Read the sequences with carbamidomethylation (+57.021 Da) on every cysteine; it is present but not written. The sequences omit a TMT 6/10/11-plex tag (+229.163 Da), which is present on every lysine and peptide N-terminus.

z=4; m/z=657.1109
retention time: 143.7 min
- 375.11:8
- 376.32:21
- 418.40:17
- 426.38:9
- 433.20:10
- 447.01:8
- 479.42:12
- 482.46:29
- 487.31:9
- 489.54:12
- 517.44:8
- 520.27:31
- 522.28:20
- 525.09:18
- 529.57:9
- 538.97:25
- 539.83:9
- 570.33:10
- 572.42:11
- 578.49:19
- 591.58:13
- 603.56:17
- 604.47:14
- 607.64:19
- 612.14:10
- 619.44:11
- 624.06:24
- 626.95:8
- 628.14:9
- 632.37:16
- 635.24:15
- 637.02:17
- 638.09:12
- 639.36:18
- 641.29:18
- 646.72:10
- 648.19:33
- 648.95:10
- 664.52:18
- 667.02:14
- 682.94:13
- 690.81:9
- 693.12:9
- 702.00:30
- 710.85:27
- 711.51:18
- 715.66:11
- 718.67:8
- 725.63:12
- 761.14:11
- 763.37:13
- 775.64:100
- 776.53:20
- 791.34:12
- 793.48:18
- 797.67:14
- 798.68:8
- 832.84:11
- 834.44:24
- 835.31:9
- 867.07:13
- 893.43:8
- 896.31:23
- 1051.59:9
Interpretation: TDLEM[Oxidation]QIEGLKEELAYLR
P(correct): 90%
PTMs: oxidation on M5
Formula: C110[13C]8H195N25[15N]2O37S
Monoisotopic mass: 2624.4137 Da
Mass error: +0.3 ppm
Matched intensity: 24%
Source protein: Keratin, type I cytoskeletal 16 (KRT16, P08779)
Taxon: Homo sapiens
Precursor neutral mass: 2624.414 Da
Order taken from the database: T1-M5, Q6-I7, G9-K11, A15-R18
Matched peaks: 522.28 [y4], 635.24 [y5], 893.43 [y7], 447.01 [y7++], 710.85 [y10++], 775.64 [y11++], 517.44 [y11+++], 896.31 [y13++], 867.07 [b11++], 702.00 [y10-H2O++]

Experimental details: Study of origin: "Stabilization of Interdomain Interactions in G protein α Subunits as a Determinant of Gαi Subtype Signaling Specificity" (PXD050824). This one is from Homo sapiens. Cleaved with trypsin. Measured on Orbitrap Fusion (CID). Expect fragment mass errors of up to 0.5 m/z.